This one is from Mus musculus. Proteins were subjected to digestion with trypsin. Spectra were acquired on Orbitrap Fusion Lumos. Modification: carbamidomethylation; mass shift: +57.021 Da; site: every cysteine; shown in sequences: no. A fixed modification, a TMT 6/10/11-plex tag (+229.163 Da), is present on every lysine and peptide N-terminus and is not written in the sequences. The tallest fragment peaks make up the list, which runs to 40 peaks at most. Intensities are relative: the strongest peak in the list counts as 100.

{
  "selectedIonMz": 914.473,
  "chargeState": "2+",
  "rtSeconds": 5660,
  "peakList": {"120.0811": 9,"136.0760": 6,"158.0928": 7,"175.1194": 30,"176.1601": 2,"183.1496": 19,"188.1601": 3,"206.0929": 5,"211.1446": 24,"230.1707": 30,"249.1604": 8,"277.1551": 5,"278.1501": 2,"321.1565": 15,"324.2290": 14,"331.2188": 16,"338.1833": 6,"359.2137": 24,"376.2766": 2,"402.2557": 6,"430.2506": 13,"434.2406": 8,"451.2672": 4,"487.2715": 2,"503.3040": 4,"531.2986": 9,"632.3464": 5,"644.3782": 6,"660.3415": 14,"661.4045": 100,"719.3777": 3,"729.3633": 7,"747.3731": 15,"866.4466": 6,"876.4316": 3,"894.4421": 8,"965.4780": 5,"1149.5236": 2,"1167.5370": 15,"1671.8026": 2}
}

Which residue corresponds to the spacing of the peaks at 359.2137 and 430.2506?
A gap of 71.0369 fits alanine (A), residue mass 71.0371.

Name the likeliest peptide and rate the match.
EATESFASDPILYR [0.99]

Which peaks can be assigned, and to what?
120.08 [F immonium], 136.08 [Y immonium], 158.09 [y1-NH3], 175.12 [y1], 183.15 [internal-PI-CO], 211.14 [internal-PI], 230.17 [whole tag], 249.16 [internal-LY-CO], 277.16 [internal-LY], 321.16 [y2-NH3], 324.23 [internal-PIL], 331.22 [a1], 338.18 [y2], 359.21 [b1], 402.26 [a2], 430.25 [b2], 434.24 [y3-NH3], 451.27 [y3], 503.30 [a3], 531.30 [b3], 632.35 [a4], 644.38 [y5-NH3], 660.34 [b4], 661.40 [y5], 719.38 [a5], 729.36 [b5-H2O], 747.37 [b5], 866.45 [a6], 876.43 [b6-H2O], 894.44 [b6], 965.48 [b7], 1149.52 [b9-H2O], 1167.54 [b9]

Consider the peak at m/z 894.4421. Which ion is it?
m/z 894.4421 is assigned as b6, that is, the first 6 residues (EATESF), charge 1+.

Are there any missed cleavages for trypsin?
None.